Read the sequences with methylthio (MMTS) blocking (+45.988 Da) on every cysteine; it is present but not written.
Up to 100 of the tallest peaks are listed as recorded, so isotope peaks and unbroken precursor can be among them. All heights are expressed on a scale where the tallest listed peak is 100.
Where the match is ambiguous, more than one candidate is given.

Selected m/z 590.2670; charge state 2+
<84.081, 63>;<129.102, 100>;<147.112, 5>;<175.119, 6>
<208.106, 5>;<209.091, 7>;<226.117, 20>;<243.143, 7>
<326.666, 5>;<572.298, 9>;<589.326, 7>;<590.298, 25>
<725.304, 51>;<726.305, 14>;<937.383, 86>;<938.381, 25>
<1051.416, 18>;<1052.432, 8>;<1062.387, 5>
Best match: KNPDYREEE
Conf.: 90%
Modified residues: none
Formula: C49H74N14O20
Monoisotopic mass: 1178.5204 Da
Explained intensity: 61%
Observed mass: 1178.519 Da
Residues the ladder does not order: P3-D4, Y5-E9
Peaks accounted for: y5 at 725.304, y7 at 937.383, y8 at 1051.416, b2 at 243.143, b2-NH3 at 226.117, imm. K-NH3 at 84.081, y5 M+1 at 726.305, y7 M+1 at 938.381

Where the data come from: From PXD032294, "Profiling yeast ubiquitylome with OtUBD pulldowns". Material from Saccharomyces cerevisiae was analysed. Recorded for this sample: material: whole cell lysate, affinity pulldown eluate; medium: YPD; time: mid-exponential phase. The protein sample was treated with trypsin for digestion. Source instrument: Q Exactive.